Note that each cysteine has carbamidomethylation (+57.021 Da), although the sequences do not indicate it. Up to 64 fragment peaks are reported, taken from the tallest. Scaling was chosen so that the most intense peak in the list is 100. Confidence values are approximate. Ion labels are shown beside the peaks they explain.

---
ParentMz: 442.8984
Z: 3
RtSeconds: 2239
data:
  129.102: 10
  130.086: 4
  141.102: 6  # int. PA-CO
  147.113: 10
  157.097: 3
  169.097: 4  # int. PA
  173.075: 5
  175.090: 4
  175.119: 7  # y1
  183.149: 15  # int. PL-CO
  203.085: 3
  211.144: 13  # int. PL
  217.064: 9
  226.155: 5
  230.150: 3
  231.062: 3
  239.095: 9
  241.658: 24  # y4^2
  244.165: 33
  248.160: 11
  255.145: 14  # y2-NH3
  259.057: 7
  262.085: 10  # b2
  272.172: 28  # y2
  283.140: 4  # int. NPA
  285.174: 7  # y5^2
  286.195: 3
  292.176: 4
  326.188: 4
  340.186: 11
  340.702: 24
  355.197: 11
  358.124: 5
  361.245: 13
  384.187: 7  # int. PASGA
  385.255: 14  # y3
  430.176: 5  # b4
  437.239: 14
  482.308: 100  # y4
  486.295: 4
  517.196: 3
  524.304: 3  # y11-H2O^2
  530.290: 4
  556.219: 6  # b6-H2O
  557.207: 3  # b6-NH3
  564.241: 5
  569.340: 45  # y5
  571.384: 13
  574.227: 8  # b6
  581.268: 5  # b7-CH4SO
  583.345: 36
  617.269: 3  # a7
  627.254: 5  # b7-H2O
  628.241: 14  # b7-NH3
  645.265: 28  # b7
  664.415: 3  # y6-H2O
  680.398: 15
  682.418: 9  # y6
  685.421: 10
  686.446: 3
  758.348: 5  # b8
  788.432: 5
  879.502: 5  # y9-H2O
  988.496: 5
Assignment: M(ox)NPASGALSPLPR [0.99]
Molecular formula: C56H95N17O18S | Precursor error: -2.1 ppm | Intensity explained: 56% | Protein match: AMMECR1-like protein (AMMECR1L, Q6DCA0) | Protein positions: 79-91 | Organism: Homo sapiens | Neutral mass: 1325.673 Da

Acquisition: This sample is of Homo sapiens origin. Digestion: trypsin. How were the ions fragmented? By HCD.